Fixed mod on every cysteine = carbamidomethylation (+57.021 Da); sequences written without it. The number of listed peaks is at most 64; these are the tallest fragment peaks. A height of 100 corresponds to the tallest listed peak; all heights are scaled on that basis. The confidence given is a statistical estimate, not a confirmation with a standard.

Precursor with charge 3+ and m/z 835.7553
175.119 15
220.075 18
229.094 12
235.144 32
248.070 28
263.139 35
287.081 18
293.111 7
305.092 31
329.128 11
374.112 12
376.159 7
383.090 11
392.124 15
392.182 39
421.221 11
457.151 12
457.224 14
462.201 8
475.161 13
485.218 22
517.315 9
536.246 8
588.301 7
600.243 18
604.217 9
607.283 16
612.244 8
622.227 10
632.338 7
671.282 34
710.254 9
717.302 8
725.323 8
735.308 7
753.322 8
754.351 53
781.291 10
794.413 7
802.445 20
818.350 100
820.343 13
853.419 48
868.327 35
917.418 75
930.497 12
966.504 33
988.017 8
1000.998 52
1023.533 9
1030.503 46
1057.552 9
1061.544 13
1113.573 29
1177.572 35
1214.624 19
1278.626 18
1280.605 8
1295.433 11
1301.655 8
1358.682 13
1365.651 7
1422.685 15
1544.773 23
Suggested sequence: VYELPGCK[+14.0157]PGETVMQGLDSLAAR, probability 90%
Modifications: methylation on K8
Elemental formula: C108H177N29O35S2
Calculated monoisotopic mass: 2504.2403 Da
Error: +1.5 ppm
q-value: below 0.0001
Source protein: fructose-bisphosphate aldolase (FBA1, D7FPZ7)
Protein positions: 167-189
Organism: Ectocarpus siliculosus
Precursor neutral mass: 2504.244 Da
Interpreted peaks: 175.119 (y1), 235.144 (a2), 263.139 (b2), 392.182 (b3), 457.224 (internal PGCK[+14.0157]), 517.315 (y5), 632.338 (y6), 802.445 (y8), 930.497 (y9), 1000.998 (y19++), 1057.552 (y20++), 1061.544 (y10), 1544.773 (y15)
Further peaks fit a co-eluting peptide: CSGSTFLVFADYM[+15.9949]R [z=2] - 248.070 (b2), 305.092 (b3), 392.124 (b4), 485.218 (y3), 600.243 (y4), 671.282 (y5), 753.322 (b7), 818.350 (y6), 917.418 (y7), 1030.503 (y8), 1177.572 (y9), 1278.626 (y10), 1365.651 (y11)

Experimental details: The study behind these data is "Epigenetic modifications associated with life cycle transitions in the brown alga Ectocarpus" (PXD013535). Source organism: Ectocarpus siliculosus. Sample details: strain: Ec32; material: histones from isolated nuclei; extract: acid-extracted histones, SDS-PAGE gel band, protease digest. The digest was prepared with trypsin. Setup: Q Exactive HF-X, HCD.